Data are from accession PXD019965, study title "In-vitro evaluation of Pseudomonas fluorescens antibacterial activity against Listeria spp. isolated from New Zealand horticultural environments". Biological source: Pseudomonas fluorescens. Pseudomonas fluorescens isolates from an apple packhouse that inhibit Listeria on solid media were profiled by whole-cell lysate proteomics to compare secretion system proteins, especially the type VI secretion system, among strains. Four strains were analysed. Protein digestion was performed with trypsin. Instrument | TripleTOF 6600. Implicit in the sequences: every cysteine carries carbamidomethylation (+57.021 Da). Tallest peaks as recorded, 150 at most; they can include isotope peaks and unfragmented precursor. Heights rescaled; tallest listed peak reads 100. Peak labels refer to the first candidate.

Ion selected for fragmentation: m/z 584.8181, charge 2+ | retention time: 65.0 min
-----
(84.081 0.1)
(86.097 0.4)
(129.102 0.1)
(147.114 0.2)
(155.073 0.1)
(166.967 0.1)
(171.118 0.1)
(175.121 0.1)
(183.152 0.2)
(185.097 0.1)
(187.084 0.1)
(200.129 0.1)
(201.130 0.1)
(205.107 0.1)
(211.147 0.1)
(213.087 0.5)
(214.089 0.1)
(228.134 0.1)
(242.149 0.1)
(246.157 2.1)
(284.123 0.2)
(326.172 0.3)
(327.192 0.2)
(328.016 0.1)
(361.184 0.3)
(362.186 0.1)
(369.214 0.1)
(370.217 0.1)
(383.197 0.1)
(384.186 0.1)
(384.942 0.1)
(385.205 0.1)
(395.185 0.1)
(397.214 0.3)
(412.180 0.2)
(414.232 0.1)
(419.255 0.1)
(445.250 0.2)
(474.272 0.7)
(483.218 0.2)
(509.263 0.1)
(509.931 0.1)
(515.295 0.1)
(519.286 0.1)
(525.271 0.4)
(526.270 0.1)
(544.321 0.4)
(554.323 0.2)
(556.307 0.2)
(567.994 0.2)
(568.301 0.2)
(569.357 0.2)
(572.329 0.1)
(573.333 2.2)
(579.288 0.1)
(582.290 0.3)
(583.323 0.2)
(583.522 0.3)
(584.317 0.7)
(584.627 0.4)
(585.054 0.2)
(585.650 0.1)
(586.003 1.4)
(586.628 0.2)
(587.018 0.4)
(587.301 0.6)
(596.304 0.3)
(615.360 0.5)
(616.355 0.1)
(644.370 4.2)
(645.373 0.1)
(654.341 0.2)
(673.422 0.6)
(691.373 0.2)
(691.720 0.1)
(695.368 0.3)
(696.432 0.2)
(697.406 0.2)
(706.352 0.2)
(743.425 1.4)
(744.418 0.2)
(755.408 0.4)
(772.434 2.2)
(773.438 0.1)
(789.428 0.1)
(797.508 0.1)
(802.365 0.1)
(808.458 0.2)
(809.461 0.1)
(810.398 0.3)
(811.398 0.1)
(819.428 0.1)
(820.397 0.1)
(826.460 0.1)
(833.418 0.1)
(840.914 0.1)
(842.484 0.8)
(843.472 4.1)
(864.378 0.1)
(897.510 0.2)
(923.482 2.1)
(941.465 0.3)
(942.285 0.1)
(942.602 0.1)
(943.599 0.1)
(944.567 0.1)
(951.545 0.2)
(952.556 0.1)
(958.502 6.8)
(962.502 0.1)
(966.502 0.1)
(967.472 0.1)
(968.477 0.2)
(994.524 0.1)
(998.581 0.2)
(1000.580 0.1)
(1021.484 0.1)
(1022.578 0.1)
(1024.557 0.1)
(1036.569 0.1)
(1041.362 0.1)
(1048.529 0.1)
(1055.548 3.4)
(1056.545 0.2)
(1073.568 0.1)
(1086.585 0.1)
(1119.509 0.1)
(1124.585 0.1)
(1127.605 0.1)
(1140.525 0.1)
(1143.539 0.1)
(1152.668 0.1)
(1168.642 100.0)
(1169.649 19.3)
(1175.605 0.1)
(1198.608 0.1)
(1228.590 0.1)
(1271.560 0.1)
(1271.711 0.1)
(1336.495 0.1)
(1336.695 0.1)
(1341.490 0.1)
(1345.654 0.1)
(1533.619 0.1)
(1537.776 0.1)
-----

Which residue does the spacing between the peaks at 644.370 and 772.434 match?
Spacing 128.064 -> glutamine (Q), residue mass 128.059.

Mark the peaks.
{"175.121": "y1", "246.157": "y2", "361.184": "y3", "474.272": "y4", "573.333": "y5", "644.370": "y6", "772.434": "y7", "843.472": "y8", "958.502": "y9", "1055.548": "y10", "211.147": "b2", "326.172": "b3", "397.214": "b4", "525.271": "b5", "596.304": "b6", "695.368": "b7", "808.458": "b8", "923.482": "b9", "994.524": "b10", "556.307": "y5-NH3", "755.408": "y7-NH3", "941.465": "y9-NH3", "579.288": "b6-NH3", "183.152": "a2", "369.214": "a4", "284.123": "internal PDA", "412.180": "internal PDAQ", "483.218": "internal PDAQA", "582.290": "internal PDAQAV", "86.097": "imm(L/I)", "362.186": "y3 iso1", "526.270": "b5 iso1", "645.373": "y6 iso1", "773.438": "y7 iso1", "809.461": "b8 iso1", "1056.545": "y10 iso1"}

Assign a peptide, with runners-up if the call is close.
LPDAQAVLDAR
ID confidence: almost certain